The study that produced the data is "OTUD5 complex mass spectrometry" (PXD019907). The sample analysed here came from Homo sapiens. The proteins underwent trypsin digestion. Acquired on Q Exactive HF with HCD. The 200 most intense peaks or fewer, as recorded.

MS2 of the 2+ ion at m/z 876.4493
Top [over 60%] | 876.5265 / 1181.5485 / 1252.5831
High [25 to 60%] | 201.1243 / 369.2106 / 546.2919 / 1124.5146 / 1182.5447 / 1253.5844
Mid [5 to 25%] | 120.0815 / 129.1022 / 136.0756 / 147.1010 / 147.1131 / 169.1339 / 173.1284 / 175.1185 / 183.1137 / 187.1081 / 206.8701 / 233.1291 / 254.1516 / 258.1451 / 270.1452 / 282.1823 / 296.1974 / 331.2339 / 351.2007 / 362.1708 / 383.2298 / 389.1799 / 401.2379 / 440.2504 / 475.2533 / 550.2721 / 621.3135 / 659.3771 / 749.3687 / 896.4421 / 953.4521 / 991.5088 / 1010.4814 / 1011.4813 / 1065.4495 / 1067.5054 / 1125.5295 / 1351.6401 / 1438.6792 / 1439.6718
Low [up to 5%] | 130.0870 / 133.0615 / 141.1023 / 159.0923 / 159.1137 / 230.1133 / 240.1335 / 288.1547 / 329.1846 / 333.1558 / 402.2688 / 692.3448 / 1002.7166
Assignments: y1 +R 175.1185, y6 550.2721, y7 +A 621.3135, y8 +A 692.3448, y9 +G 749.3687, y10 +F 896.4421, y11 +G 953.4521, y12 +G 1010.4814, y13 +G 1067.5054, y14 +G 1124.5146, y15 +G 1181.5485, y16 +A 1252.5831, y17 +V 1351.6401, y18 +S 1438.6792, b2 +IS 201.1243, b4 +IS 401.2379, b2-H2O 183.1137, b3-H2O 296.1974, b4-H2O 383.2298, a2 173.1284, SV-CO internal 159.1137, SV internal 187.1081, SVA-H2O internal 240.1335, SVA internal 258.1451, SIS-H2O internal 270.1452, SIS internal 288.1547, GFGA internal 333.1558, F immonium 120.0815, y12 13C 1011.4813, y15 13C 1182.5447, y16 13C 1253.5844, y18 13C 1439.6718
Possible sequences:
1. ISISVAGGGGGFGAAGGFGGR | 99%
PTMs: none; Formula: C76H118N24O24; Mass error: +5.1 ppm; Intensity explained: 62%; Bonds covered: 15 of 20; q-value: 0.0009; From protein: Keratin, type II cytoskeletal 2 epidermal (KRT2, P35908); Species: Homo sapiens; Termini: one end was not made by the enzyme; Order taken from the database: I1-S2, G16-G20